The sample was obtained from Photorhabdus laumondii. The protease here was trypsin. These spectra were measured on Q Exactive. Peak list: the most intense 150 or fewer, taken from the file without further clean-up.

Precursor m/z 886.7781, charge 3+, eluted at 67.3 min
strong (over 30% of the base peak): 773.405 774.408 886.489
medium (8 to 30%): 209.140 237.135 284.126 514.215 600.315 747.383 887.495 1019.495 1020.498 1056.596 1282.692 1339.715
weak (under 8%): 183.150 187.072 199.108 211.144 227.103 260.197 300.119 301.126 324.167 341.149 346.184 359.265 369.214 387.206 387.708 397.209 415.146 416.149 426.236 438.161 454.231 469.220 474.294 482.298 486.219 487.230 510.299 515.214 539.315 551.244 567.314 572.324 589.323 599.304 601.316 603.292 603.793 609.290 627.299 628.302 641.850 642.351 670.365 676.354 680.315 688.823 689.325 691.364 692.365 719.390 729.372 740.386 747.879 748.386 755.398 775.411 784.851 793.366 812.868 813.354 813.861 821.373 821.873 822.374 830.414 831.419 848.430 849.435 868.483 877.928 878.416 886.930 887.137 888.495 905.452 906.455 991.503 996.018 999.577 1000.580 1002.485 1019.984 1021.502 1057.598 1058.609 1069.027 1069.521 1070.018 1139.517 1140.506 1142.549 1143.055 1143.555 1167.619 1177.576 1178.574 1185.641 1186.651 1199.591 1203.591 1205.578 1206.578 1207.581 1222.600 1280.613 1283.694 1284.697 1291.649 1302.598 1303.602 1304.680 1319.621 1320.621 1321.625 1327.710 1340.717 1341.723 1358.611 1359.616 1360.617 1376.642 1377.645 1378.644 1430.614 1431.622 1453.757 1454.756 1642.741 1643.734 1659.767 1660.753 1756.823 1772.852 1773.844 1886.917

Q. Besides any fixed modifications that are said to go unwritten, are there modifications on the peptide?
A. No.

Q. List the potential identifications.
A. HVSYLFTGNWNGPEGLIPSDDVLK - almost certain

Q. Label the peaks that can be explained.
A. 183.150 is internal IP-CO, 187.072 is internal EG, 199.108 is internal PE-CO, 209.140 is a2, 211.144 is internal IP, 227.103 is internal PE, 237.135 is b2, 260.197 is y2, 284.126 is internal GPE, 300.119 is internal PSD, 301.126 is internal NW, 324.167 is b3, 341.149 is internal GPEG, 359.265 is y3, 387.206 is y7++, 387.708 is y7++ 13C, 397.209 is internal PEGL, 415.146 is internal PSDD, 416.149 is internal PSDD 13C, 469.220 is b4-H2O, 474.294 is y4, 487.230 is b4, 510.299 is internal PEGLI, 514.215 is internal PSDDV, 515.214 is internal PSDDV 13C, 572.324 is a5, 589.323 is y5, 600.315 is b5, 601.316 is b5 13C, 603.292 is b10++, 603.793 is b10++ 13C, 627.299 is internal PSDDVL, 628.302 is internal PSDDVL 13C, 641.850 is y12++, 642.351 is y12++ 13C, 670.365 is y13++, 676.354 is y6, 680.315 is b12-NH3++, 688.823 is b12++, 689.325 is b12++ 13C, 719.390 is a6, 729.372 is b6-H2O, 747.383 is b6, 748.386 is b6 13C, 755.398 is y7-H2O, 773.405 is y7, 774.408 is y7 13C, 775.411 is y7 13C2, 793.366 is b14-NH3++, 821.373 is b15-H2O++, 821.873 is b15-NH3++, 822.374 is b15-NH3++ 13C, 848.430 is b7, 849.435 is b7 13C, 868.483 is y8-H2O, 877.928 is b16-H2O++, 878.416 is b16-NH3++, 905.452 is b8, 906.455 is b8 13C, 991.503 is a9, 999.577 is y9, 1000.580 is y9 13C, 1019.495 is b9, 1020.498 is b9 13C, 1021.502 is b9 13C2, 1056.596 is y10, 1057.598 is y10 13C, 1058.609 is y10 13C2, 1167.619 is y11-H2O, 1177.576 is a10, 1178.574 is a10 13C, 1185.641 is y11, 1186.651 is y11 13C, 1205.578 is b10, 1206.578 is b10 13C, 1207.581 is b10 13C2, 1282.692 is y12, 1283.694 is y12 13C, 1284.697 is y12 13C2, 1302.598 is b11-NH3, 1303.602 is b11-NH3 13C, 1319.621 is b11, 1320.621 is b11 13C, 1321.625 is b11 13C2, 1339.715 is y13, 1340.717 is y13 13C, 1341.723 is y13 13C2, 1359.616 is b12-NH3, 1360.617 is b12-NH3 13C, 1376.642 is b12, 1377.645 is b12 13C, 1378.644 is b12 13C2, 1453.757 is y14, 1454.756 is y14 13C, 1642.741 is b15-NH3, 1643.734 is b15-NH3 13C, 1659.767 is b15, 1660.753 is b15 13C, 1772.852 is b16, 1773.844 is b16 13C